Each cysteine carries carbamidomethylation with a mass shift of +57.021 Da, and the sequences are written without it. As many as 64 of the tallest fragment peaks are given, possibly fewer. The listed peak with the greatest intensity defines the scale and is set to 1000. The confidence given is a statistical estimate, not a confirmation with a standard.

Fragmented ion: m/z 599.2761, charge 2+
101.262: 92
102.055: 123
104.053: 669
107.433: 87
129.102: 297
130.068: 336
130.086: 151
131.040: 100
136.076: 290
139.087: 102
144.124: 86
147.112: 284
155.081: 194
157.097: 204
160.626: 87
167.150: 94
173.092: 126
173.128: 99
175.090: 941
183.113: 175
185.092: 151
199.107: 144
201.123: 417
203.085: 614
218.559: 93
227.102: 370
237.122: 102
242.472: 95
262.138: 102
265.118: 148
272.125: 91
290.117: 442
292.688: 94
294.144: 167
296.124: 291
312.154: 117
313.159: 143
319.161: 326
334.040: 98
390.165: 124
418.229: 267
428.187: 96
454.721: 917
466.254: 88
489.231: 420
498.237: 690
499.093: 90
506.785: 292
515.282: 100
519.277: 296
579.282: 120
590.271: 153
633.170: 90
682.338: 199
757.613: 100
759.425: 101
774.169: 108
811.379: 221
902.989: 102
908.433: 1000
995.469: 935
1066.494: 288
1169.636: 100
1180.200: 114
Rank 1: MASPEYTVGDK [0.99]
Modifications: none
Chemical formula: C51H80N12O19S
Error: -0.6 ppm
Explained intensity: 75%
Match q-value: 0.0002
Protein match: Transketolase (bma-tkt-1, A0A0K0IYT1)
Protein positions: 302-312
Neutral mass: 1196.538 Da
Identified fragments: 147.112 y1 | 262.138 y2 | 319.161 y3 | 418.229 y4 | 519.277 y5 | 682.338 y6 | 811.379 y7 | 908.433 y8 | 454.721 y8^2 | 995.469 y9 | 498.237 y9^2 | 1066.494 y10 | 203.085 b2 | 290.117 b3 | 129.102 y1-H2O | 130.086 y1-NH3 | 489.231 y9-H2O^2 | 175.090 a2 | 590.271 prec-H2O^2 | 157.097 int VG | 173.128 int TV-CO | 183.113 int TV-H2O | 185.092 int SP | 199.107 int PE-CO | 201.123 int TV | 227.102 int PE | 237.122 int YT-CO | 265.118 int YT | 272.125 int VGD | 390.165 int PEY | 102.055 immonium E | 104.053 immonium M | 136.076 immonium Y

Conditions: Biological source: Brugia malayi. The sample: material: whole worms; time: adult male; treatment: PNGase F deglycosylation in 18O water; extract: total tryptic peptides (no enrichment). The digesting enzyme was trypsin. The peptides were measured on Q Exactive.